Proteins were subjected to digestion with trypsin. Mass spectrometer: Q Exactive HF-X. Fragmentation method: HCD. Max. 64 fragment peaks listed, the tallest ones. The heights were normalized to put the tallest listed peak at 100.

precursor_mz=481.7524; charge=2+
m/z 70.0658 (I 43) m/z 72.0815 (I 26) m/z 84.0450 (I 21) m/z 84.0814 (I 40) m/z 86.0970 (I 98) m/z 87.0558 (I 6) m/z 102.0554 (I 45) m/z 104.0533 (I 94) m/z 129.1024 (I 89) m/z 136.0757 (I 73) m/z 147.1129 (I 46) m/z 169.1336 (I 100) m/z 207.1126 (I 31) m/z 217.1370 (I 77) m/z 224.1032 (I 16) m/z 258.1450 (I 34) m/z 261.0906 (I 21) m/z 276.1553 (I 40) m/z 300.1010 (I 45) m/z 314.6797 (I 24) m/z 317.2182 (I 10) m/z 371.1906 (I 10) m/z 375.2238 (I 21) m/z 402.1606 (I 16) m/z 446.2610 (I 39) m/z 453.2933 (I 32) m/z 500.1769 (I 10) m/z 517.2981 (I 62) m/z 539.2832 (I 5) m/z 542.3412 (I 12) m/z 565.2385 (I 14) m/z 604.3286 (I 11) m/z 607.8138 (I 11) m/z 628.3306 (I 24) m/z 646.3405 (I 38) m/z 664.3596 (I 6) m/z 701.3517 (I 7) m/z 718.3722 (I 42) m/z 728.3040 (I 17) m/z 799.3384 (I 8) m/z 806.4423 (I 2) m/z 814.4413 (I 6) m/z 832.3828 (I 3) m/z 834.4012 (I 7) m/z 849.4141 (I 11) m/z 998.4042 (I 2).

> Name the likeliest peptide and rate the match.
LMNSAEVAK
Estimated probability: 0.99

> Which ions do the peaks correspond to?
72.0815 imm V
84.0450 imm E-18
84.0814 imm K-17
86.0970 imm L/I
87.0558 imm N
102.0554 imm E
104.0533 imm M
129.1024 y1-18
147.1129 y1
217.1370 a2
317.2182 y3
371.1906 internal AEVA
402.1606 internal NSAE
446.2610 y4
517.2981 y5
604.3286 y6
701.3517 y7-17
718.3722 y7
832.3828 y8-17
849.4141 y8

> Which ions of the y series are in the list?
y1, y3, y4, y5, y6, y7 and y8.

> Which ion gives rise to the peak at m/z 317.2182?
Identity of m/z 317.2182: y3 - the last 3 residues (VAK), charge 1+.